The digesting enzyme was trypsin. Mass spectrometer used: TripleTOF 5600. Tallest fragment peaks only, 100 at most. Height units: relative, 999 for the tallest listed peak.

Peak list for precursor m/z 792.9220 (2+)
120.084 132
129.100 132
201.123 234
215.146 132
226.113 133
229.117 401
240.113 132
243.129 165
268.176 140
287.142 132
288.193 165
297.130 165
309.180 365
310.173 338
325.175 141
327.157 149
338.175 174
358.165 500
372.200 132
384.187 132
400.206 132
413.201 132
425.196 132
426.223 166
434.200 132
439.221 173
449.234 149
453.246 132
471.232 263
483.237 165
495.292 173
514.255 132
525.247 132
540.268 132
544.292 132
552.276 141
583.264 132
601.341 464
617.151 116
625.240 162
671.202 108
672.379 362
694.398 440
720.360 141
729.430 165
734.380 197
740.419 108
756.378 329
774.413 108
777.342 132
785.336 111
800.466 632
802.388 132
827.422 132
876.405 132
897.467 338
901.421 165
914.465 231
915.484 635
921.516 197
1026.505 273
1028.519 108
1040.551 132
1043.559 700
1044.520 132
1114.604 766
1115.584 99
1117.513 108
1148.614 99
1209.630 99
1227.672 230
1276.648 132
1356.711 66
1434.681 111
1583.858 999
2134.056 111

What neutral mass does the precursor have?
It is 1583.829 Da, since (m/z − 1.00728) × 2 gives that value.

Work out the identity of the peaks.
201.12 is a2 | 229.12 is b2 | 358.17 is b3 | 601.34 is y5 | 672.38 is y6 | 800.47 is y7 | 915.48 is y8 | 1043.56 is y9 | 1114.60 is y10 | 1227.67 is y11 | 1356.71 is y12

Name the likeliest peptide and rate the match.
DLELAQDKAGQQLR
Confidence: 99%

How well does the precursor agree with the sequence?
Theory gives m/z 792.9206; the error is then +1.7 ppm.

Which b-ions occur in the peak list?
b2 and b3.

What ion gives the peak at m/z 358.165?
Identity of m/z 358.165: b3 - the first 3 residues (DLE), charge 1+.

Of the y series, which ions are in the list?
y5, y6, y7, y8, y9, y10, y11 and y12.